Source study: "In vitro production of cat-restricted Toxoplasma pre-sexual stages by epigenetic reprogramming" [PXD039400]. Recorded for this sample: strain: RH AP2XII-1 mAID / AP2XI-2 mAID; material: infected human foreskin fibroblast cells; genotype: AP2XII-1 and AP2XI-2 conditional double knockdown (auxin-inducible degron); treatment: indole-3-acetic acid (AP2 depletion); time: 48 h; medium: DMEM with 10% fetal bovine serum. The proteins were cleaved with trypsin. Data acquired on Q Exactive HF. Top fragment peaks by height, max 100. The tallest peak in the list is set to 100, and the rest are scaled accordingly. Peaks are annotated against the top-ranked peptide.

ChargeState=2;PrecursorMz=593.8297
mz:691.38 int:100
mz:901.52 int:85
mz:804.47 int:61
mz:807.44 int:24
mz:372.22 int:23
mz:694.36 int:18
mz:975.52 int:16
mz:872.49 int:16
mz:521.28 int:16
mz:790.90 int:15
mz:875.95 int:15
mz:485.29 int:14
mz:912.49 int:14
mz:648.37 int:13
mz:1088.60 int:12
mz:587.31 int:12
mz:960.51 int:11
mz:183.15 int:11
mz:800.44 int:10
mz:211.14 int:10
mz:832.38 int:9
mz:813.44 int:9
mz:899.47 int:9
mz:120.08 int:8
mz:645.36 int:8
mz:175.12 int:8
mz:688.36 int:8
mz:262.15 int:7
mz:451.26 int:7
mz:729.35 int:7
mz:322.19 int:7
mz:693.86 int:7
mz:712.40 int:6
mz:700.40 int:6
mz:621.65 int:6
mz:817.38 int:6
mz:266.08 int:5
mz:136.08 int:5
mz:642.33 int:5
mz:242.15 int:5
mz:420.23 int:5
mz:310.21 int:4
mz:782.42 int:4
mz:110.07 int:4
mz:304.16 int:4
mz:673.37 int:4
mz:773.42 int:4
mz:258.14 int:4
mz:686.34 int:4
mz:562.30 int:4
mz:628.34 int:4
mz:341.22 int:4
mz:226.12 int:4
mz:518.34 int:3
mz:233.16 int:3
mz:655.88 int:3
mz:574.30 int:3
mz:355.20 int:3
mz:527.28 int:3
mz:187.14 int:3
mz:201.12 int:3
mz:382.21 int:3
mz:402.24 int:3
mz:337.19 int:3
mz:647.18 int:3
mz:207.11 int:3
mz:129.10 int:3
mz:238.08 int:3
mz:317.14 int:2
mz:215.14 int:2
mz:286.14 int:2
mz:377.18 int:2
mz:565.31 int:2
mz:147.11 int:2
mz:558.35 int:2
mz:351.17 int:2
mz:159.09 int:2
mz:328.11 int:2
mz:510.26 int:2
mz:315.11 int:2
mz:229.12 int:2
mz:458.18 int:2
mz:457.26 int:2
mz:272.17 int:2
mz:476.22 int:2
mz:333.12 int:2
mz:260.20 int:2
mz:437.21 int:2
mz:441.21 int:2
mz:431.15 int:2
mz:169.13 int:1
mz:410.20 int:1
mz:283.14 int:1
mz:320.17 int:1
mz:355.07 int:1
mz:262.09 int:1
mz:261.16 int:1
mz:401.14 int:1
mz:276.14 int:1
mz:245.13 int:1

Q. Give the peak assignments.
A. 129.10 y1-H2O, 147.11 y1, 258.14 a3, 260.20 y2, 286.14 b3, 310.21 internal PLV, 315.11 internal ATC[Carbamidomethyl]-H2O, 333.12 internal ATC[Carbamidomethyl], 337.19 y6-H2O²⁺, 420.23 y3, 451.26 y8²⁺, 521.28 y4, 642.33 internal PLVATC[Carbamidomethyl], 648.37 b7-H2O, 673.37 y6-H2O, 691.38 y6, 804.47 y7, 901.52 y8

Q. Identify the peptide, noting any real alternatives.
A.
1. DGLPLVATC[Carbamidomethyl]LK: very high

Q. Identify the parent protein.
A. Uncharacterized protein (BN1205_093810, B6KA45, Toxoplasma gondii), residues 202 to 212.

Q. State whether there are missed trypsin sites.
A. Count: 0.

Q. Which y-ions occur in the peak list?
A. y1, y2, y3, y4, y6, y7 and y8.